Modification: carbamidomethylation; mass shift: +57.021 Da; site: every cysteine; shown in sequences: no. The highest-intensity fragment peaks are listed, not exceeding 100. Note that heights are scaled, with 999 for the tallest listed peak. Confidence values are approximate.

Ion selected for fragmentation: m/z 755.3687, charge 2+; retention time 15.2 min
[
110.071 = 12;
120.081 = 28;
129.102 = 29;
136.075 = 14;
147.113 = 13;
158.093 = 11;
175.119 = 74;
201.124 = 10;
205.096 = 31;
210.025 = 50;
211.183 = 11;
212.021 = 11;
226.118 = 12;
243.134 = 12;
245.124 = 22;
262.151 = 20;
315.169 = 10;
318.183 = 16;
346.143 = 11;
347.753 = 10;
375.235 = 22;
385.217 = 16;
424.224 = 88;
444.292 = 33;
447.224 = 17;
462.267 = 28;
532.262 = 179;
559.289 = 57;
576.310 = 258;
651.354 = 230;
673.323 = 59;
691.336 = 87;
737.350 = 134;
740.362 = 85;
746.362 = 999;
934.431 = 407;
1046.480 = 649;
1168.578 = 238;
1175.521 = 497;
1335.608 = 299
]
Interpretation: FGLESERDNSLSR
Assignment confidence: near certain
Mods: none | Molecular formula: C62H100N20O24 | Calculated mass: 1508.7219 Da | Mass error: +0.6 ppm | Matched intensity: 81% | Backbone bonds with an ion: 10 of 12 | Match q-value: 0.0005 | Protein match: RRM domain-containing protein (PPAR00522_LOCUS2162, A0A7S0YE99) | Position in protein: 56-68
Matched peaks:
Imm-F: 120.081
y1-NH3: 158.093
y1: 175.119
internal-SL: 201.124
b2: 205.096
internal-LE: 243.134
y2-NH3: 245.124
y2: 262.151
internal-NSL: 315.169
b3: 318.183
y3: 375.235
y7^2+: 424.224
b4: 447.224
y4: 462.267
y9^2+: 532.262
y5-NH3: 559.289
y5: 576.310
y6-H2O: 673.323
y6: 691.336
prec-H2O^2+: 746.362
b8: 934.431
y9-NH3: 1046.480
y10-NH3: 1175.521
b12: 1335.608

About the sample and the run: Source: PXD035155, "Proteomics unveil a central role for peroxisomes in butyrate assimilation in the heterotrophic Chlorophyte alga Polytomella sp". The sample derives from Polytomella sp. SAG 198.80. Recorded for this sample: strain: SAG 198.80; material: cells; medium: HAP medium with acetate (1 gC/L); time: exponential growth phase. Proteins were cut into peptides with trypsin. Instrument of acquisition: Q Exactive HF.